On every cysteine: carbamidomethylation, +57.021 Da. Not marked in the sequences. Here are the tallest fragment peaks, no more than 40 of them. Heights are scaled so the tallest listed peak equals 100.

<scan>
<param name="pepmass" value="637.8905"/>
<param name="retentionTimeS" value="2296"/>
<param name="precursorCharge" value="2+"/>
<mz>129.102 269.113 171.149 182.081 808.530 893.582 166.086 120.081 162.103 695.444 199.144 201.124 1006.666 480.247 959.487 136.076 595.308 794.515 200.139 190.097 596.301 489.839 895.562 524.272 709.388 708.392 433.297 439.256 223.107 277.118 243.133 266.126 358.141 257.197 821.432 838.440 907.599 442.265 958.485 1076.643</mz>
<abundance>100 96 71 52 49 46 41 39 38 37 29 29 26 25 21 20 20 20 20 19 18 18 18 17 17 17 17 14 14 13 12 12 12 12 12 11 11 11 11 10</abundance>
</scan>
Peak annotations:
- 182.081: y1
- 269.113: y2
- 1076.643: y9
- 199.144: b2
- 794.515: b7
- 893.582: b8
- 1006.666: b9
- 171.149: a2
- 439.256: internal PELV
- 136.076: imm(Y)
Peptide call: VVKKPELVISY, very high
PTMs: none
Molecular formula: C61H103N13O16
Calculated mass: 1273.7646 Da
Precursor mass error: +1.5 ppm
Intensity explained: 36%
Bonds covered: 5 of 10
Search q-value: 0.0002
Precursor neutral mass: 1273.766 Da
Apparently also in the isolation window: KKLQEESDLELAKETF (3+, m/z 636.67): y1 166.086, b2 257.197, y4 524.272, y5 595.308, y6 708.392, b8 958.485

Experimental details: Sample source (organism): Homo sapiens. Conditions of this sample: strain: HEK 293T; extract: chymotrypsin digest. Proteins were proteolysed with chymotrypsin. MS/MS on Q Exactive, fragmentation by HCD.